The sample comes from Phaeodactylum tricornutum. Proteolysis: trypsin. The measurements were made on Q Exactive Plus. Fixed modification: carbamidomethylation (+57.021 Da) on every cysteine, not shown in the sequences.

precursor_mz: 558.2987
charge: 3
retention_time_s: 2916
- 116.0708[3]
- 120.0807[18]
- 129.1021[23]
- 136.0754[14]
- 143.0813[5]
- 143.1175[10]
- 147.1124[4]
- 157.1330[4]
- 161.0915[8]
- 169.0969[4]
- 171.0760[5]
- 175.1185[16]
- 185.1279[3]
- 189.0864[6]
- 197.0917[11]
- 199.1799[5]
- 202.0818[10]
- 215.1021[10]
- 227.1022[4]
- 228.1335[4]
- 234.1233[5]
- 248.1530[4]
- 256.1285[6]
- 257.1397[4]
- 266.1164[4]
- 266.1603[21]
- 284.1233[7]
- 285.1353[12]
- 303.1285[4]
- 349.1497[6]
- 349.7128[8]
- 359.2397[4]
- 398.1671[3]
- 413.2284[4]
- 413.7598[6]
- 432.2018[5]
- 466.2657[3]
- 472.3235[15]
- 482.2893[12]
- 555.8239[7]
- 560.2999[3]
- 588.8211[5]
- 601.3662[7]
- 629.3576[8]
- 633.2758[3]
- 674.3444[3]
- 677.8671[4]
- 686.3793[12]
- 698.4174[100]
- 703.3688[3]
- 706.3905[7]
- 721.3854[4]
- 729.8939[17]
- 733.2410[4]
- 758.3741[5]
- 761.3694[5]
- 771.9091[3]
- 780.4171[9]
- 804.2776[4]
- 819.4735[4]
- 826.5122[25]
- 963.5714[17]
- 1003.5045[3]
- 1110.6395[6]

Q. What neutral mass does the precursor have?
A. (m/z − 1.00728) × 3 = 1671.874 Da.

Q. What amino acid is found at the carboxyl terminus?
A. R = arginine.

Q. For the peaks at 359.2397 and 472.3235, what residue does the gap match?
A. Taking the difference yields 113.0838, in agreement with leucine or isoleucine (L/I), residue mass 113.0841.

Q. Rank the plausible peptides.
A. (+42.01)-ATSNFFHKPELALR
Confidence: 99%

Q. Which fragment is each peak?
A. y1 = 175.1185, y3 = 359.2397, y4 = 472.3235, y5 = 601.3662, y6 = 698.4174, y6^2 = 349.7128, y7 = 826.5122, y7^2 = 413.7598, y8 = 963.5714, y8^2 = 482.2893, y9 = 1110.6395, y9^2 = 555.8239, y10^2 = 629.3576, y11^2 = 686.3793, y12^2 = 729.8939, y13^2 = 780.4171, b2 = 215.1021, y11-17^2 = 677.8671, y12-17^2 = 721.3854, y13-17^2 = 771.9091, b2-18 = 197.0917, b3-18 = 284.1233, b4-18 = 398.1671, internal-LA-28 = 157.1330, internal-TS-28 = 161.0915, internal-TS-18 = 171.0760, internal-LA = 185.1279, internal-TS = 189.0864, internal-SN = 202.0818, internal-PE = 227.1022, internal-FH-28 = 257.1397, internal-HK = 266.1603, internal-FH = 285.1353, internal-TSN = 303.1285, internal-SNF = 349.1497, internal-FHK = 413.2284, internal-FFH = 432.2018, internal-FFHK = 560.2999, F immonium = 120.0807

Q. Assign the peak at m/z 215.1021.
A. m/z 215.1021, ion b2, the first 2 residues (AT), charge 1+.